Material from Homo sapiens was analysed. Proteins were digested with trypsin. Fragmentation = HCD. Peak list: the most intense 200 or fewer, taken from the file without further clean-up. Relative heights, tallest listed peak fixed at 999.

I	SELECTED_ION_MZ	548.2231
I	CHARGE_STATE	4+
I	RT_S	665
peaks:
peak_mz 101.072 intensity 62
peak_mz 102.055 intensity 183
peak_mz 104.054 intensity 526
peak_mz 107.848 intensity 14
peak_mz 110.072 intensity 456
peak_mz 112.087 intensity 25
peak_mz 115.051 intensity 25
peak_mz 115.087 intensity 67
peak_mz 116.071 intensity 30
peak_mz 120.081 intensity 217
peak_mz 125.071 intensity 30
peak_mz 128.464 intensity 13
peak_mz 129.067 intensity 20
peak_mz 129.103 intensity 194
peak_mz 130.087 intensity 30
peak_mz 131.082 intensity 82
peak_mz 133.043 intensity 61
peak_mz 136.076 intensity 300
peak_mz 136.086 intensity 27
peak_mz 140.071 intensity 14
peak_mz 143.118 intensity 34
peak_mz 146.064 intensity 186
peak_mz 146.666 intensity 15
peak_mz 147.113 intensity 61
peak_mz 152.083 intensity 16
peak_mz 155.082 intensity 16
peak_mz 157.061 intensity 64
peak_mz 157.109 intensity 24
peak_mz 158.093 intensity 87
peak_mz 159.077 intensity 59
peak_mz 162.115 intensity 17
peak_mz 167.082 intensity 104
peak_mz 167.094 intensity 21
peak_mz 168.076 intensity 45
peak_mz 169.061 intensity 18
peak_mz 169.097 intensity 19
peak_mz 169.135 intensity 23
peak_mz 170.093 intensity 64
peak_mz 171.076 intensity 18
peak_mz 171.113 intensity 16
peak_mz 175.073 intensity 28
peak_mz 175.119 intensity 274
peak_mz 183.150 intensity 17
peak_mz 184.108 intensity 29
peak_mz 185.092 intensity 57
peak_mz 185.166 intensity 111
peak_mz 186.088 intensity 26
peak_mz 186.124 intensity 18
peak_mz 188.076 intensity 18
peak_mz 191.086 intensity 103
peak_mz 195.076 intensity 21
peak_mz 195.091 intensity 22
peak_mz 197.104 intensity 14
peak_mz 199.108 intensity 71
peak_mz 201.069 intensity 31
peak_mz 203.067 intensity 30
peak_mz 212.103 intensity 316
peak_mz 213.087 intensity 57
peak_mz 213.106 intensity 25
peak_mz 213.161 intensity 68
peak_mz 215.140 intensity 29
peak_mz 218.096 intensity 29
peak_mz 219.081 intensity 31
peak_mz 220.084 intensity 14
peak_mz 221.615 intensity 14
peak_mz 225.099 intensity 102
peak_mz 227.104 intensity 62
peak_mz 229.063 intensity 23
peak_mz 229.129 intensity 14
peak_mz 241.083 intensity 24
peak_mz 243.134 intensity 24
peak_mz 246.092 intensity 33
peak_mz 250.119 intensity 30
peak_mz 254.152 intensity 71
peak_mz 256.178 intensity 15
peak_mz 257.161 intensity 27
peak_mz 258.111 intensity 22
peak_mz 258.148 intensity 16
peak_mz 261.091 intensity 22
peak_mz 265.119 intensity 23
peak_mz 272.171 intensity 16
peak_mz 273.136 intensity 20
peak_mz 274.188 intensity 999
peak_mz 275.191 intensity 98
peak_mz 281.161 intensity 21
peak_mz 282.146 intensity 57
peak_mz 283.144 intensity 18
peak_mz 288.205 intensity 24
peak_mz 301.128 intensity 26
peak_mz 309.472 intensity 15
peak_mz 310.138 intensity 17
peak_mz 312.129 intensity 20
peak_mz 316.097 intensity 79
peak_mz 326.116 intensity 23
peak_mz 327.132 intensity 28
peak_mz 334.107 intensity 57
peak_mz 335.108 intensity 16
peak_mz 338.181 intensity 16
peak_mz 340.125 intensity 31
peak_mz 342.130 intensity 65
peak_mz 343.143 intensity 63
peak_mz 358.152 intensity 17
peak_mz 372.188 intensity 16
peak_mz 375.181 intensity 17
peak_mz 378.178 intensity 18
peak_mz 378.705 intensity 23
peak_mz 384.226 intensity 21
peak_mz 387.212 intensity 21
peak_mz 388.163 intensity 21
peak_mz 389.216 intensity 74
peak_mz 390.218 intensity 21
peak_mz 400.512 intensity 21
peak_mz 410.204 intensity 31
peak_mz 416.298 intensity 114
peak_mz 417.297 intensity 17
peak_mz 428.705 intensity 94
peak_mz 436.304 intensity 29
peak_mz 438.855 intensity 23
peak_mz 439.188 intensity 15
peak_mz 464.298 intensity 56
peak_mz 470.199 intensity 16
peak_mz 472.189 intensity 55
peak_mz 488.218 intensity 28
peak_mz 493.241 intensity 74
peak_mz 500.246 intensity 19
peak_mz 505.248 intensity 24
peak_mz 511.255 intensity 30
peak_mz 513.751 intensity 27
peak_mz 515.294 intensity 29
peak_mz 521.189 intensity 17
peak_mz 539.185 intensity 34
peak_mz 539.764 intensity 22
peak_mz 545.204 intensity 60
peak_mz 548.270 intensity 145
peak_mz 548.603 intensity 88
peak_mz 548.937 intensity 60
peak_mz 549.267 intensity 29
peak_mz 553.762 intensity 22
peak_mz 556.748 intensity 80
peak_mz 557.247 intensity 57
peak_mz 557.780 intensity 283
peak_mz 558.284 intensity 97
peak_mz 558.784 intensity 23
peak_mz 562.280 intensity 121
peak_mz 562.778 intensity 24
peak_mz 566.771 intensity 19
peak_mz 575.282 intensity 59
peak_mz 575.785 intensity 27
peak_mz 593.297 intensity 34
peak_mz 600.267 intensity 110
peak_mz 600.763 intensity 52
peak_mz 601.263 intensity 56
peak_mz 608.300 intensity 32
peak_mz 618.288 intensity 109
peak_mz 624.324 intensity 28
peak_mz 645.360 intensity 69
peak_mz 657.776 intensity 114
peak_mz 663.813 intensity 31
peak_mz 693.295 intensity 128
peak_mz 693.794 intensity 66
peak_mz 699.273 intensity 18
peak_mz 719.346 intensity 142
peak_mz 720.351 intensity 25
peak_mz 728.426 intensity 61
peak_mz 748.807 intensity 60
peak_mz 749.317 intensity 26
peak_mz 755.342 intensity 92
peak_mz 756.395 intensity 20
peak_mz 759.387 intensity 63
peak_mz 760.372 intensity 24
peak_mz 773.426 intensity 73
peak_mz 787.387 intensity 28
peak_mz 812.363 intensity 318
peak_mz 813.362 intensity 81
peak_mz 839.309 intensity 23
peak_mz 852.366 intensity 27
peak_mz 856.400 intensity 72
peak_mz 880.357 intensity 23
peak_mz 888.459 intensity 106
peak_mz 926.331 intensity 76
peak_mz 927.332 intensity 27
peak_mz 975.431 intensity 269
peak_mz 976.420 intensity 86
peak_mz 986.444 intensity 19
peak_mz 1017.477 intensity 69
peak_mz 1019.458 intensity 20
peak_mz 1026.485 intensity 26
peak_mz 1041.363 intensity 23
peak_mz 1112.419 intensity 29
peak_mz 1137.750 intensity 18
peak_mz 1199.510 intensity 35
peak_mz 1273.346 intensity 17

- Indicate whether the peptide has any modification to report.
  Yes, report deamidation on N9.

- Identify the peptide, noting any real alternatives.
  MSDPNMEAN[Deamidated]SHYGHNDDVR [99%]

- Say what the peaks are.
  274.19 = y2, 104.05 = M immonium, 110.07 = H immonium, 812.36 = y7, 212.10 = int(PN), 136.08 = Y immonium, 175.12 = y1, 975.43 = y8, 102.06 = E immonium, 693.30 = y12²⁺, 657.78 = y11²⁺, 600.27 = y10²⁺, 618.29 = y5, 191.09 = a2, 225.10 = int(SH), 275.19 = y2 13C, 755.34 = y6, 158.09 = y1-NH3, 813.36 = y7 13C, 556.75 = y9²⁺, 316.10 = b3-H2O, 389.22 = y3, 693.79 = y12²⁺ 13C, 343.14 = int(PNM), 748.81 = y13-H2O²⁺, 545.20 = b5, 557.25 = y9²⁺ 13C, 213.09 = int(DP), 334.11 = b3, 185.09 = int(DP-CO), 601.26 = y5-NH3, 472.19 = int(PNME), 600.76 = y10²⁺ 13C, 1199.51 = y10, 246.09 = int(NM), 219.08 = b2, 340.13 = int(N[Deamidated]SH), 201.07 = b2-H2O, 203.07 = int(SD), 184.11 = int(PN-CO), 218.10 = int(NM-CO), 488.22 = y8²⁺, 175.07 = int(SD-CO), 327.13 = int(DPN), 257.16 = y2-NH3, 301.13 = int(HY), 213.11 = int(PN) 13C, 112.09 = R-NH3 immonium, 157.11 = y1-H2O, 880.36 = y15²⁺, 438.86 = y11³⁺, 261.09 = int(ME), 390.22 = y3 13C, 400.51 = y10³⁺, 388.16 = int(SHY), 273.14 = int(HY-CO), 378.18 = y6²⁺, 358.15 = int(HYG), 372.19 = y3-NH3, 335.11 = b3 13C, 256.18 = y2-H2O, 439.19 = y11³⁺ 13C, 197.10 = int(SH-CO)